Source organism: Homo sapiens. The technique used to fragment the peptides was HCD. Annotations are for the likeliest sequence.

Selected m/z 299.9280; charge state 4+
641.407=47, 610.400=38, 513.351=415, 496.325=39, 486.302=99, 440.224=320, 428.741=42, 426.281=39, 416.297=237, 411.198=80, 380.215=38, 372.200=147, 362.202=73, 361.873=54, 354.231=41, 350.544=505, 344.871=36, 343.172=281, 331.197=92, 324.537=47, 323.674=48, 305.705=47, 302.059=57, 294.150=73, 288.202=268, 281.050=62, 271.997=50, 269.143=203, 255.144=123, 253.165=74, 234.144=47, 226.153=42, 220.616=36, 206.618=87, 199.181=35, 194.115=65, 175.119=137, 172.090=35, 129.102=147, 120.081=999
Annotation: immonium F 120.081, internal PK 226.153, y2 288.202, b5 2+ 294.150, y5 2+ 305.705, internal GER 343.172, y9 3+ 350.544, y6 2+ 354.231, y3 416.297, internal GERP 440.224, y4-NH3 496.325, y4 513.351, y5 610.400
Best candidate: FGERPPPKRL
Confidence in the match: 99%
Chemical formula: C55H89N17O13
Theoretical neutral mass: 1195.6826 Da
Mass error: +0.3 ppm
Source protein: Recombining binding protein suppressor of hairless (RBPJ, Q06330)
Location: 22-31
Species: Homo sapiens
Order not shown by the fragments: G2-R4, R9-L10